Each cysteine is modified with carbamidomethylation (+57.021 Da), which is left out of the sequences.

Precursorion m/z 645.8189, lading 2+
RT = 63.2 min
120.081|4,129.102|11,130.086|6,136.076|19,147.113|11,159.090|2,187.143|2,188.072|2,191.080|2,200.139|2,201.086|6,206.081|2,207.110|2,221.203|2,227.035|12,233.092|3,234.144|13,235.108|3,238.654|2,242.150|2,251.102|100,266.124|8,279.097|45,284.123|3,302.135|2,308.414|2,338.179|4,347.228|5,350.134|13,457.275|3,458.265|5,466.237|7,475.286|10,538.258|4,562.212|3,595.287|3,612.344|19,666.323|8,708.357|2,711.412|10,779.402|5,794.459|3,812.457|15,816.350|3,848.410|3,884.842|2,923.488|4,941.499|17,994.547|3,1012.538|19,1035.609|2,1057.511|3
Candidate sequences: {"DYAETVHQLSK": "99%"}
Modified residues: none | Formula: C56H87N15O20 | Monoisotopic mass: 1289.6252 Da | Precursor error: -1.5 ppm | Bond coverage: 9 of 10 | From protein: Spectrin beta chain, non-erythrocytic 1 (SPTBN1, Q01082) | Protein's organism: Homo sapiens | Measured neutral mass: 1289.623 Da | Cleavage: one end was not made by the enzyme | Order taken from the database: D1-Y2
Fragment assignments: 147.11 y_1 | 234.14 y_2 | 347.23 y_3 | 475.29 y_4 | 612.34 y_5 | 711.41 y_6 | 812.46 y_7 | 941.50 y_8 | 1012.54 y_9 | 279.10 b_2 | 350.13 b_3 | 816.35 b_7 | 129.10 y_1-H2O | 130.09 y_1-NH3 | 457.28 y_4-H2O | 923.49 y_8-H2O | 562.21 b_5-H2O | 251.10 a_2 | 201.09 internal AE | 207.11 internal YA-CO | 235.11 internal YA | 242.15 internal QL | 266.12 internal HQ | 284.12 internal AET-H2O | 302.14 internal AET | 338.18 internal TVH | 466.24 internal TVHQ | 136.08 Y immonium

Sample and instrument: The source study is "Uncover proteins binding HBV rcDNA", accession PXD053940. Organism: Homo sapiens. Sample conditions: strain: HepG2-NTCP-K7; material: cell extract; time: 5 min; extract: streptavidin bead pull-down, urea elution. Protein cleavage by trypsin. Fragment spectra were generated by HCD and measured on Orbitrap Exploris 480.